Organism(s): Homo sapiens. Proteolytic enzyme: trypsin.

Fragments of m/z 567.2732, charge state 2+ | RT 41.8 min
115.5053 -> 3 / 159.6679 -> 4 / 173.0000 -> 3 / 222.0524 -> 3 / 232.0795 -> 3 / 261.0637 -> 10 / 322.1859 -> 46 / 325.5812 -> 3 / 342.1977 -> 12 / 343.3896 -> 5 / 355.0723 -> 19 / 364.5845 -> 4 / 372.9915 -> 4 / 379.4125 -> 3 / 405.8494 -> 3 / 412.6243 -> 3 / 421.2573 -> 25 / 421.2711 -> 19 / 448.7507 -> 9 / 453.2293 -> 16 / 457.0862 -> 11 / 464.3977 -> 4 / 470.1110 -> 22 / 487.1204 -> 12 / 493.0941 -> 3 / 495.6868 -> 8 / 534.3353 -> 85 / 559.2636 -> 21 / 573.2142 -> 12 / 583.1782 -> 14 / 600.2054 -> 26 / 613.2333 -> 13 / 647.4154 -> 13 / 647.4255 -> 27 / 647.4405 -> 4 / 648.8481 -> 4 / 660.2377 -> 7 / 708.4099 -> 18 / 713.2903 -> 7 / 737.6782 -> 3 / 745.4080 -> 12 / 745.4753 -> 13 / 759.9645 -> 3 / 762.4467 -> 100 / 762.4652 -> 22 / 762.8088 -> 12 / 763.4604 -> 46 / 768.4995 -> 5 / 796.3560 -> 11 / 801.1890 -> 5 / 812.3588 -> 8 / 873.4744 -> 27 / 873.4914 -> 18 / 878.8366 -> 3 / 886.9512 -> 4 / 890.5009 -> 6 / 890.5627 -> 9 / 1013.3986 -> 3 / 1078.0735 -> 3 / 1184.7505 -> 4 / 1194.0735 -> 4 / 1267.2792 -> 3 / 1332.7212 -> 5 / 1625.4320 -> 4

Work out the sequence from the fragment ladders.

Converting the precursor at m/z 567.2732 (2+) to neutral mass gives 1132.532 Da.

y-ion series, C-terminus onward, starting at 19.018 (water plus a proton):
y2 322.1859: +303.1681 = possibly F + R (order not shown)
y3 421.2573: +99.0714 = V
y4 534.3353: +113.0780 = L/I
y5 647.4255: +113.0902 = L/I
y6 762.4467: +115.0212 = D
y7 890.5009: +128.0542 = Q
Interval from the last y ion to the full peptide (MH+): 243.04 = Y(+79.97)

Stepping through the b ions from the N-terminus, beginning from a proton (1.007):
b(n) 487.1204: +486.1131 = unidentified residues
b(n) 600.2054: +113.0850 = L/I
b(n) 713.2903: +113.0849 = L/I
b(n) 812.3588: +99.0685 = V
Gap between the last b ion and the whole peptide (MH+, less water): 303.17 = possibly F + R (order not shown)

These steps get as far as Y[Phospho]QDLLV[gap 303.1681], leaving the gaps open. Any L could be I.

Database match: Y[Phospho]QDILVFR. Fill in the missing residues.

Gap 303.1681 -> FR (303.170)
Whole peptide: calculated 1132.532 Da, measured 1132.532.

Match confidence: 99%
Annotated peaks:
322.1859 → y2
355.0723 → b2-NH3
421.2573 → y3
487.1204 → b3
534.3353 → y4
583.1782 → b4-NH3
600.2054 → b4
647.4255 → y5
713.2903 → b5
762.4467 → y6
812.3588 → b6
873.4744 → y7-NH3
890.5009 → y7